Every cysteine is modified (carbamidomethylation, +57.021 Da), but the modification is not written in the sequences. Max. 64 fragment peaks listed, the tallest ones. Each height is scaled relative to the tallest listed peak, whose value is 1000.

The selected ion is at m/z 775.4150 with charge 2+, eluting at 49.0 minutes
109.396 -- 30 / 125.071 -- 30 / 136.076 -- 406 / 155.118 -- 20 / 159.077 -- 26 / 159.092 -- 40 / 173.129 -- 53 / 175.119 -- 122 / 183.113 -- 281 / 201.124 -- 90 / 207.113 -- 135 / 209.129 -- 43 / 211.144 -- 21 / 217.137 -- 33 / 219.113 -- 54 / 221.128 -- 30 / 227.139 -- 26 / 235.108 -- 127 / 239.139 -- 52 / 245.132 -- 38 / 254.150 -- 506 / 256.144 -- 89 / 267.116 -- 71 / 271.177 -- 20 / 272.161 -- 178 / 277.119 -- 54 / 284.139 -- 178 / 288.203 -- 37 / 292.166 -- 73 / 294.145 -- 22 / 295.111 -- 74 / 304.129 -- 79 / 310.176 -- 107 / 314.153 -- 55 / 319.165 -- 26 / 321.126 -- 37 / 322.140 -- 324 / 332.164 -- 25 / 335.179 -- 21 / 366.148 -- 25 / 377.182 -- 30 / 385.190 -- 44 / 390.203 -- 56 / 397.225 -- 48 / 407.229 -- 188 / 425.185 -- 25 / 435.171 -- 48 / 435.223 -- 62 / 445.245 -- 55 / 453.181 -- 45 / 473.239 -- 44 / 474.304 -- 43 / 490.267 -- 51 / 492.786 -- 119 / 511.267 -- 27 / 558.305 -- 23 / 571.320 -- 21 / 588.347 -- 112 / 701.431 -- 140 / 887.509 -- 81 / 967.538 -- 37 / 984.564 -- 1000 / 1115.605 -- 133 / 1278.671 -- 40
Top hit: LSAYMPWINSVLR, 99%
Modifications: none | Calculated monoisotopic mass: 1548.8123 Da | Error: +2.0 ppm | Explained intensity: 81% | Bond coverage: 10 of 12 | Precursor neutral mass: 1548.815 Da | Order not shown by the fragments: L1-S2, S10-V11
Matched peaks: 136.08 = Imm-Y | 159.08 = internal SA | 159.09 = Imm-W | 173.13 = a2 | 175.12 = y1 | 183.11 = b2-H2O | 201.12 = b2 | 207.11 = internal AY-CO | 235.11 = internal AY | 254.15 = b3-H2O | 256.14 = internal PW-CO | 267.12 = internal YM-CO | 271.18 = y2-NH3 | 272.16 = b3 | 284.14 = internal PW | 288.20 = y2 | 295.11 = internal YM | 304.13 = internal SAY-H2O | 322.14 = internal SAY | 366.15 = internal AYM | 397.23 = internal PWI | 407.23 = a4 | 435.22 = b4 | 453.18 = internal SAYM | 474.30 = y4 | 492.79 = y8++ | 511.27 = internal PWIN | 558.31 = y9++ | 571.32 = y5-NH3 | 588.35 = y5 | 701.43 = y6 | 887.51 = y7 | 967.54 = y8-NH3 | 984.56 = y8 | 1115.61 = y9 | 1278.67 = y10

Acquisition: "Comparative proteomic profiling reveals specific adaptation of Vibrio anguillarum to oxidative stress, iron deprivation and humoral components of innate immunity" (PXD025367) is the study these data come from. The sample: organism: Vibrio anguillarum. Peptides were produced with trypsin as the protease. The instrument was Q Exactive, and the fragmentation method was HCD.